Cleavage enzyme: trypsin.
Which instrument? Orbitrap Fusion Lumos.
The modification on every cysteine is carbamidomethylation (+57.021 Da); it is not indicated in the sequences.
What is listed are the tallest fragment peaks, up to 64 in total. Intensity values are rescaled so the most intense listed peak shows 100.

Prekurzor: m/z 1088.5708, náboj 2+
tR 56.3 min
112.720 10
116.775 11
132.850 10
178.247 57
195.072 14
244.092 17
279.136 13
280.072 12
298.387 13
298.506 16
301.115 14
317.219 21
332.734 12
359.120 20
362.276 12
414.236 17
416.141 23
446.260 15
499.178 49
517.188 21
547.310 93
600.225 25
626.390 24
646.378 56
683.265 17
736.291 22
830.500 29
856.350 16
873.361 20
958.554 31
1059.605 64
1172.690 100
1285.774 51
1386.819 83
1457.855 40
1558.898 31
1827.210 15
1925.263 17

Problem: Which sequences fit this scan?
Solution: DAGDGTTTATILTQAIVTEGLK (confident, 99%)

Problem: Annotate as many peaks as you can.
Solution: 244.092 -> b3 | 301.115 -> internal-AGDG | 317.219 -> y3 | 359.120 -> b4 | 414.236 -> internal-LTQA | 416.141 -> b5 | 446.260 -> y4 | 499.178 -> b6-H2O | 517.188 -> b6 | 547.310 -> y5 | 600.225 -> b7-H2O | 646.378 -> y6 | 830.500 -> y8 | 873.361 -> b10-H2O | 958.554 -> y9 | 1059.605 -> y10 | 1172.690 -> y11 | 1285.774 -> y12 | 1386.819 -> y13 | 1457.855 -> y14 | 1558.898 -> y15

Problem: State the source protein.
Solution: Chaperonin GroEL (groL, A0A246EU22), residues 83 to 104 (shared; other genes: 1).